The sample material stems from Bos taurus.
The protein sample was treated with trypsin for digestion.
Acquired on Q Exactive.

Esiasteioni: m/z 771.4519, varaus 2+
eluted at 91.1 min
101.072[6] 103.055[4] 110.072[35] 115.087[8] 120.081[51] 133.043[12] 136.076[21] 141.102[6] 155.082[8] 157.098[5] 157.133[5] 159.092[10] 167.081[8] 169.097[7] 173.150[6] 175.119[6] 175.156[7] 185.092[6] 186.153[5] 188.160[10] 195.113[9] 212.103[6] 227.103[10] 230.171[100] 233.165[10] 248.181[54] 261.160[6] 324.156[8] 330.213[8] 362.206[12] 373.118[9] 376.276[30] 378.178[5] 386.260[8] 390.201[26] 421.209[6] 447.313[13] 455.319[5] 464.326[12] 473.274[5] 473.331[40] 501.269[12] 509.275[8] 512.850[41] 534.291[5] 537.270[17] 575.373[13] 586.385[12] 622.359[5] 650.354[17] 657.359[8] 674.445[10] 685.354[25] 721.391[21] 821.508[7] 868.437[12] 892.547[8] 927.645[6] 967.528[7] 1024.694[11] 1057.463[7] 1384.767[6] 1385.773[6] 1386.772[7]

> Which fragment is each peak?
  376.276 y1+ +K[TMT6plex]
  447.313 y2+ +A
  575.373 y3+ +Q
  674.445 y4+ +V
  821.508 y5+ +F
  892.547 y6+ +A
  390.201 b1+ +[TMT6plex]-C[Carbamidomethyl]
  537.270 b2+ +F
  650.354 b3+ +L
  721.391 b4+ +A
  967.528 b6+ +FV
  362.206 a1+
  509.275 a2+
  622.359 a3+
  101.072 imm. Q
  120.081 imm. F
  133.043 imm. C(cam)
  230.171 intact tag

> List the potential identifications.
[TMT6plex]-C[Carbamidomethyl]FLAFVQAK[TMT6plex]
ID confidence: very strong

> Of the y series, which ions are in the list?
y1, y2, y3, y4, y5 and y6.

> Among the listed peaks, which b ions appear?
b1, b2, b3, b4 and b6.

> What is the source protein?
Tetranectin (CLEC3B, Q2KIS7), residues 81 to 89.